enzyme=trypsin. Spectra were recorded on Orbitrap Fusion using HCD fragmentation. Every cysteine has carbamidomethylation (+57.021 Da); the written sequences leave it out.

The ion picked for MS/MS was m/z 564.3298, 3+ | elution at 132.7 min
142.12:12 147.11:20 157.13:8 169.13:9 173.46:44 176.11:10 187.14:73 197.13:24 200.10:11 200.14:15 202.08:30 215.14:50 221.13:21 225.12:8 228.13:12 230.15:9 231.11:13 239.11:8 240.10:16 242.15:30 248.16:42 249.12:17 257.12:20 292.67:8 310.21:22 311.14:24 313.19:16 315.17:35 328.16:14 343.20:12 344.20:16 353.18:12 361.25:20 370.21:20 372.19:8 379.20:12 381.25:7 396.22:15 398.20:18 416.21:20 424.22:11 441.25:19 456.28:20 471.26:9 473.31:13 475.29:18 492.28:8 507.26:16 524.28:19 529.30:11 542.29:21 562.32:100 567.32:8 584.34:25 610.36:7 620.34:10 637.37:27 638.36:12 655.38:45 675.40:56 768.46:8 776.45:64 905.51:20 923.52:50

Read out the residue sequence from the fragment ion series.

With m/z 564.3298 and charge 3+, the precursor has a neutral mass of 1689.968 Da.

y ladder, read from the C-terminal end, beginning with water plus a proton (19.018):
y1 147.11: +128.09 = K
y2 248.16: +101.05 = T
y3 361.25: +113.09 = L/I
y4 475.29: +114.04 = N
y5 562.32: +87.03 = S
y6 675.40: +113.08 = L/I
y7 776.45: +101.05 = T
y8 923.52: +147.07 = F
Whole peptide (MH+) minus the last y ion: 767.45 = unidentified residues

b ions read from the N-terminal end; the starting point is a proton (1.007):
b2 215.14: +214.13 = a gap that fits L/I + T (order open)
b4 456.28: +241.14 = a gap that fits L/I + Q (order open)
b5 584.34: +128.06 = Q
b6 655.38: +71.04 = A
b7 768.46: +113.08 = L/I

What the steps support is {214.13}{241.14}QALFTLSNLTK; they leave the rest open. Each L may be isoleucine.

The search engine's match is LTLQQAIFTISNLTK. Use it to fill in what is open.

Gap 214.13 -> LT (214.132)
Gap 241.14 -> LQ (241.143)
Whole peptide: calculated 1689.967 Da, measured 1689.968.

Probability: 99%
Annotation:
| m/z | ion |
|---|---|
| 147.11 | y1 |
| 187.14 | a2 |
| 197.13 | b2-18 |
| 200.10 | internal QA |
| 200.14 | internal NL-28 |
| 202.08 | internal SN |
| 215.14 | b2 |
| 221.13 | internal FT-28 |
| 228.13 | internal NL |
| 230.15 | y2-18 |
| 231.11 | internal FT-18 |
| 242.15 | internal LQ |
| 248.16 | y2 |
| 249.12 | internal FT |
| 257.12 | internal QQ |
| 310.21 | b3-18 |
| 313.19 | internal QAI |
| 315.17 | internal ISN |
| 328.16 | internal QQA |
| 343.20 | internal TLQ |
| 361.25 | y3 |
| 370.21 | internal LQQ |
| 416.21 | internal TISN |
| 441.25 | internal LQQA |
| 456.28 | b4 |
| 471.26 | internal TLQQ |
| 475.29 | y4 |
| 562.32 | y5 |
| 567.32 | b5-17 |
| 584.34 | b5 |
| 637.37 | b6-18 |
| 655.38 | b6 |
| 675.40 | y6 |
| 768.46 | b7 |
| 776.45 | y7 |
| 905.51 | y8-18 |
| 923.52 | y8 |